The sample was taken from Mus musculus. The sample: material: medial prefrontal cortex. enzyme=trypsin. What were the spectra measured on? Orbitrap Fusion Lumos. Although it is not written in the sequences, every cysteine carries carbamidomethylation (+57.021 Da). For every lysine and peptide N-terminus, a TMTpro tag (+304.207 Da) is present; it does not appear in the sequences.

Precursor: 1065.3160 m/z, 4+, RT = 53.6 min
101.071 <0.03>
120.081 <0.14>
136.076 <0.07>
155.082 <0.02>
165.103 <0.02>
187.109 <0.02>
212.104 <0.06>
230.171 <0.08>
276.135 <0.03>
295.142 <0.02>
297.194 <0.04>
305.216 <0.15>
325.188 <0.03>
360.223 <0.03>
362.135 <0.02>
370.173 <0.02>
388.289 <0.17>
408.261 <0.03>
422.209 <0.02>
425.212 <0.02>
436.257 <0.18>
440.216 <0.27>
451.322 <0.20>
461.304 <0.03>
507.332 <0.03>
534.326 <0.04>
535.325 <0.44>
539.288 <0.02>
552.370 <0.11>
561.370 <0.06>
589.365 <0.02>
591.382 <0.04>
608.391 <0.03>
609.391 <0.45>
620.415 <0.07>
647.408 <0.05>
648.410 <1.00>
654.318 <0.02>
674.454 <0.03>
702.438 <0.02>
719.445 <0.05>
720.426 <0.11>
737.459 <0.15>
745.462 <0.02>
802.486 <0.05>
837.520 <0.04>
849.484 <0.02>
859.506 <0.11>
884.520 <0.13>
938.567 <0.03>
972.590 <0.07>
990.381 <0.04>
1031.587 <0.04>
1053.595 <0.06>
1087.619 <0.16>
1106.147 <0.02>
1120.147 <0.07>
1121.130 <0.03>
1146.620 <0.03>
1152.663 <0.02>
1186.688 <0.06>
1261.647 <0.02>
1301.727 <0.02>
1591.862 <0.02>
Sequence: MVIPGGIDVNTYLQKPSQGMTSADDFFQGTK
Est. probability: 0.99
PTMs: only the fixed ones | Formula: C171[13C]21H304N40[15N]6O57S2 | Precursor error: +1.8 ppm | Intensity explained: 80% | Backbone bonds with an ion: 16 of 30 | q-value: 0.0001 | From protein: Dihydropyrimidinase-related protein 1 (Crmp1, P97427) | Position in protein: 64-94 | Species: Mus musculus | Observed mass: 4257.235 Da | Residues the ladder does not order: N10-A23, F27-Q28
Fragment assignments:
101.071 <0.03> "Imm-Q"
120.081 <0.14> "Imm-F"
136.076 <0.07> "Imm-Y"
155.082 <0.02> "int PG"
165.103 <0.02> "?"
187.109 <0.02> "?"
212.104 <0.06> "int PGG"
230.171 <0.08> "?"
276.135 <0.03> "int FQ"
295.142 <0.02> "?"
297.194 <0.04> "?"
305.216 <0.15> "tag ion"
325.188 <0.03> "int IPGG"
360.223 <0.03> "y4-H2O(2+)"
362.135 <0.02> "?"
370.173 <0.02> "int PSQG"
388.289 <0.17> "?"
408.261 <0.03> "a1"
422.209 <0.02> "?"
425.212 <0.02> "?"
436.257 <0.18> "b1"
440.216 <0.27> "int PGGID"
451.322 <0.20> "y1"
461.304 <0.03> "?"
507.332 <0.03> "a2"
534.326 <0.04> "?"
535.325 <0.44> "b2"
539.288 <0.02> "int PGGIDV"
552.370 <0.11> "y2"
561.370 <0.06> "int QK"
589.365 <0.02> "?"
591.382 <0.04> "y3-H2O"
608.391 <0.03> "?"
609.391 <0.45> "y3"
620.415 <0.07> "a3"
647.408 <0.05> "?"
648.410 <1.00> "b3"
654.318 <0.02> "?"
674.454 <0.03> "int LQK"
702.438 <0.02> "?"
719.445 <0.05> "y4-H2O"
720.426 <0.11> "y4-NH3"
737.459 <0.15> "?"
745.462 <0.02> "b4"
802.486 <0.05> "b5"
837.520 <0.04> "int YLQK"
849.484 <0.02> "?"
859.506 <0.11> "b6"
884.520 <0.13> "y5"
938.567 <0.03> "?"
972.590 <0.07> "b7"
990.381 <0.04> "?"
1031.587 <0.04> "y6"
1053.595 <0.06> "?"
1087.619 <0.16> "b8"
1106.147 <0.02> "?"
1120.147 <0.07> "?"
1121.130 <0.03> "?"
1146.620 <0.03> "y7"
1152.663 <0.02> "?"
1186.688 <0.06> "b9"
1261.647 <0.02> "y8"
1301.727 <0.02> "?"
1591.862 <0.02> "?"